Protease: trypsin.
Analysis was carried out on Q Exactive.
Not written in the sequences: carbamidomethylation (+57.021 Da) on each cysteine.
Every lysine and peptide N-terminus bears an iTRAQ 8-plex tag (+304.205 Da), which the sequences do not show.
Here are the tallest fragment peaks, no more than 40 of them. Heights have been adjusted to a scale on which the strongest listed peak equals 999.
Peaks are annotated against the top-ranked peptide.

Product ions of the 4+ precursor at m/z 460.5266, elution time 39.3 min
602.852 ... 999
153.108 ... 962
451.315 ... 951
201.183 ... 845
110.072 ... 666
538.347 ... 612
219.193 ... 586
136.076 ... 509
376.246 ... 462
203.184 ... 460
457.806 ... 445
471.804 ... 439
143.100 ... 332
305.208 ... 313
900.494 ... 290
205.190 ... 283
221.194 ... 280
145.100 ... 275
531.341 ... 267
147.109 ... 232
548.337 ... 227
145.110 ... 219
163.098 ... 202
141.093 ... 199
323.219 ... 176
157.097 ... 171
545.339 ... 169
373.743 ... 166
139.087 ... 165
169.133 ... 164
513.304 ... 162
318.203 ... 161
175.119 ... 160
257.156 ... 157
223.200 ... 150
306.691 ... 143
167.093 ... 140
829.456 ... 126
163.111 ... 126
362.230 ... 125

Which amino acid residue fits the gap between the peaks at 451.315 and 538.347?
Subtraction gives 87.032, which matches the residue mass of serine (S) (87.032).

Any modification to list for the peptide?
No, nothing to report.

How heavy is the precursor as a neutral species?
1838.077 Da, which is the difference m/z − 1.00728 multiplied by 4.

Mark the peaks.
451.315 = y1 +K | 538.347 = y2 +S | 318.203 = y3 2+ +P | 376.246 = b1 +A | 373.743 = b4 2+ +TIR | 471.804 = b6 2+ +PV | 545.339 = b7 2+ +F | 602.852 = b8 2+ +D | 305.208 = cleaved tag

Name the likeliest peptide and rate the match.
{"ATIRPVFDPSK": 0.99}